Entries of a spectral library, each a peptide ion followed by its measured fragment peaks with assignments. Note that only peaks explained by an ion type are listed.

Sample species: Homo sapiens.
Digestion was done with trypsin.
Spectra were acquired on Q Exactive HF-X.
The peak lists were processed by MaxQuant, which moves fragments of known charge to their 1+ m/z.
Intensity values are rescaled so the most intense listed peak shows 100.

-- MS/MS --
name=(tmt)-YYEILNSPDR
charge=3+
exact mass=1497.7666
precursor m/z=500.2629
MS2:
peak_mz 102.055 intensity 7 ion E immonium
peak_mz 136.076 intensity 15 ion Y immonium
peak_mz 158.092 intensity 4 ion y1-17
peak_mz 175.119 intensity 35 ion y1
peak_mz 185.092 intensity 2 ion int(SP)
peak_mz 194.103 intensity 2 ion y3^2
peak_mz 213.087 intensity 3 ion int(PD)
peak_mz 228.134 intensity 3 ion int(LN)
peak_mz 230.170 intensity 59 ion tag ion
peak_mz 273.119 intensity 4 ion y2-17
peak_mz 290.146 intensity 3 ion y2
peak_mz 365.238 intensity 7 ion a1
peak_mz 370.172 intensity 15 ion y3-17
peak_mz 387.198 intensity 17 ion y3
peak_mz 393.233 intensity 26 ion b1
peak_mz 457.204 intensity 3 ion y4-17
peak_mz 474.230 intensity 18 ion y4
peak_mz 528.302 intensity 7 ion a2
peak_mz 556.296 intensity 31 ion b2
peak_mz 570.263 intensity 5 ion y5-18
peak_mz 571.246 intensity 12 ion y5-17
peak_mz 588.273 intensity 42 ion y5
peak_mz 657.344 intensity 25 ion a3
peak_mz 684.331 intensity 6 ion y6-17
peak_mz 685.339 intensity 100 ion b3
peak_mz 701.357 intensity 15 ion y6
peak_mz 770.429 intensity 6 ion a4
peak_mz 798.423 intensity 21 ion b4
peak_mz 911.506 intensity 2 ion b5
How sure: near certain, 99%

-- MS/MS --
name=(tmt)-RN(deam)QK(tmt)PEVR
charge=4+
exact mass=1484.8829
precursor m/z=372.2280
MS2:
peak_mz 102.055 intensity 3 ion E immonium
peak_mz 112.087 intensity 2 ion R-17 immonium
peak_mz 158.093 intensity 4 ion y1-17
peak_mz 175.119 intensity 17 ion y1
peak_mz 193.639 intensity 3 ion b1^2
peak_mz 230.171 intensity 27 ion tag ion
peak_mz 250.646 intensity 5 ion y4^2
peak_mz 257.162 intensity 3 ion y2-17
peak_mz 274.188 intensity 25 ion y2
peak_mz 361.895 intensity 1 ion b5^3
peak_mz 403.230 intensity 4 ion y3
peak_mz 483.257 intensity 2 ion y4-17
peak_mz 483.289 intensity 4 ion b2-18
peak_mz 484.272 intensity 3 ion b2-17
peak_mz 484.793 intensity 1 ion y6-17^2
peak_mz 493.304 intensity 1 ion y6^2
peak_mz 500.283 intensity 18 ion y4
peak_mz 501.300 intensity 7 ion b2
peak_mz 601.363 intensity 5 ion a3
peak_mz 612.332 intensity 1 ion b3-17
peak_mz 629.359 intensity 7 ion b3
peak_mz 857.542 intensity 6 ion y5
peak_mz 958.622 intensity 15 ion a4
peak_mz 969.590 intensity 5 ion b4-17
peak_mz 986.617 intensity 5 ion b4
peak_mz 1100.631 intensity 2 ion y7
peak_mz 1184.718 intensity 18 ion a6
peak_mz 1212.713 intensity 21 ion b6
peak_mz 1485.893 intensity 100 ion parent
How sure: near certain, 99%

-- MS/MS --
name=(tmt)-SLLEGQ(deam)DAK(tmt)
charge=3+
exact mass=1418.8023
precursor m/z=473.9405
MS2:
peak_mz 102.055 intensity 39 ion E immonium
peak_mz 159.076 intensity 17 ion int(EG-28)
peak_mz 169.061 intensity 15 ion int(EG-18)
peak_mz 187.071 intensity 16 ion int(EG)
peak_mz 224.160 intensity 2 ion y2^2
peak_mz 230.170 intensity 39 ion tag ion
peak_mz 243.134 intensity 1 ion int(LE)
peak_mz 245.077 intensity 1 ion int(Q(deam)D)
peak_mz 289.206 intensity 3 ion a1
peak_mz 302.098 intensity 3 ion int(GQ(deam)D)
peak_mz 317.201 intensity 33 ion b1
peak_mz 376.275 intensity 93 ion y1
peak_mz 402.291 intensity 20 ion a2
peak_mz 412.276 intensity 5 ion b2-18
peak_mz 429.303 intensity 3 ion y2-18
peak_mz 430.286 intensity 100 ion b2
peak_mz 447.313 intensity 71 ion y2
peak_mz 515.376 intensity 17 ion a3
peak_mz 525.360 intensity 1 ion b3-18
peak_mz 543.371 intensity 84 ion b3
peak_mz 544.332 intensity 3 ion y3-18
peak_mz 562.340 intensity 64 ion y3
peak_mz 644.418 intensity 10 ion a4
peak_mz 672.413 intensity 42 ion b4
peak_mz 673.372 intensity 4 ion y4-18
peak_mz 691.386 intensity 1 ion y4
peak_mz 711.425 intensity 3 ion b5-18
peak_mz 729.435 intensity 20 ion b5
peak_mz 730.394 intensity 4 ion y5-18
peak_mz 748.405 intensity 5 ion y5
peak_mz 858.479 intensity 1 ion b6
peak_mz 973.507 intensity 2 ion b7
How sure: near certain, 99%

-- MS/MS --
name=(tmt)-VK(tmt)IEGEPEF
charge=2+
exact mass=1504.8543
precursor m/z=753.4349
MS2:
peak_mz 102.055 intensity 7 ion E immonium
peak_mz 120.081 intensity 11 ion F immonium
peak_mz 166.086 intensity 3 ion y1
peak_mz 230.170 intensity 100 ion tag ion
peak_mz 277.118 intensity 9 ion y2-18
peak_mz 301.244 intensity 13 ion a1
peak_mz 329.239 intensity 23 ion b1
peak_mz 392.181 intensity 12 ion y3
peak_mz 686.497 intensity 12 ion b2
peak_mz 799.579 intensity 6 ion b3
peak_mz 928.622 intensity 20 ion b4
peak_mz 985.643 intensity 14 ion b5
peak_mz 1086.691 intensity 42 ion a6
peak_mz 1114.687 intensity 51 ion b6
peak_mz 1211.740 intensity 17 ion b7
peak_mz 1312.789 intensity 9 ion a8
peak_mz 1340.782 intensity 13 ion b8
How sure: near certain, 99%

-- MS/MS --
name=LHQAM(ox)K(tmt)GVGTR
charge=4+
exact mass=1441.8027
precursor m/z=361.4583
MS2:
peak_mz 101.071 intensity 4 ion Q immonium
peak_mz 110.071 intensity 47 ion H immonium
peak_mz 112.087 intensity 7 ion R-17 immonium
peak_mz 157.108 intensity 5 ion y1-18
peak_mz 158.092 intensity 13 ion y1-17
peak_mz 175.119 intensity 63 ion y1
peak_mz 217.114 intensity 3 ion b4-17^2
peak_mz 225.627 intensity 8 ion b4^2
peak_mz 230.170 intensity 58 ion tag ion
peak_mz 251.150 intensity 12 ion b2
peak_mz 333.188 intensity 20 ion y3
peak_mz 379.208 intensity 8 ion b3
peak_mz 432.256 intensity 3 ion y4
peak_mz 433.220 intensity 8 ion b4-17
peak_mz 450.246 intensity 100 ion b4
peak_mz 489.278 intensity 6 ion y5
peak_mz 846.536 intensity 6 ion y6
How sure: near certain, 99%